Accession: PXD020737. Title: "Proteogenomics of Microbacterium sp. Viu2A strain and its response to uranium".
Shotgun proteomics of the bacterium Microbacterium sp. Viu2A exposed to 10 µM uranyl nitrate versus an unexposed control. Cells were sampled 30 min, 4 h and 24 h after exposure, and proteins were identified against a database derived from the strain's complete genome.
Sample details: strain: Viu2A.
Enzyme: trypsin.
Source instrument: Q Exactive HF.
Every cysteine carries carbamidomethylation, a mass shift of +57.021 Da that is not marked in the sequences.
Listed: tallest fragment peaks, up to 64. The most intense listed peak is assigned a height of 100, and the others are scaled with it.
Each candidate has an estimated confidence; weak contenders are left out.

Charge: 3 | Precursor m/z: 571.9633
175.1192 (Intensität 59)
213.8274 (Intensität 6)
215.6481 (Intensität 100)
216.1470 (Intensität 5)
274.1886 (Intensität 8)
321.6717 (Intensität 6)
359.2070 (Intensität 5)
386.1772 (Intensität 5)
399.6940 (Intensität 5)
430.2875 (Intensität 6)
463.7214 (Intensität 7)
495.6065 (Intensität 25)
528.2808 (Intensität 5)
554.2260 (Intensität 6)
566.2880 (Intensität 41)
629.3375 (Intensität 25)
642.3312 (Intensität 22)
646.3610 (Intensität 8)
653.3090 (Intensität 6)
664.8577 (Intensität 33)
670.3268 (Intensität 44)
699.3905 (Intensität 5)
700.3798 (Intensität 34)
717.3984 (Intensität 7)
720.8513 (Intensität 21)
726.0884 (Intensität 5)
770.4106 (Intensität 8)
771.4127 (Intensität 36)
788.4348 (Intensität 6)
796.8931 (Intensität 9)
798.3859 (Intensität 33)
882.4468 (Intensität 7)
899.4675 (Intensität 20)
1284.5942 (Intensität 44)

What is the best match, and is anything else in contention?
NDRGQVQQAATDRVR
Chance of being right: 99%

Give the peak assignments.
y1 +R (175.1192), y2 +V (274.1886), y3 +R (430.2875), y3++ (215.6481), y5 +TD (646.3610), y6 +A (717.3984), y6++ (359.2070), y7 +A (788.4348), y12++ (664.8577), y13+++ +R (495.6065), b3 +NDR (386.1772), b6 +GQV (670.3268), b7 +Q (798.3859), b7++ (399.6940), b8++ +Q (463.7214), b12 (1284.5942), b13++ +R (720.8513), y4-NH3 (528.2808), y5-NH3 (629.3375), y6-H2O (699.3905), y6-NH3 (700.3798), y7-NH3 (771.4127), y8-NH3 (899.4675), b5-NH3 (554.2260), b6-NH3 (653.3090), a6 (642.3312), precursor-NH3+++ (566.2880)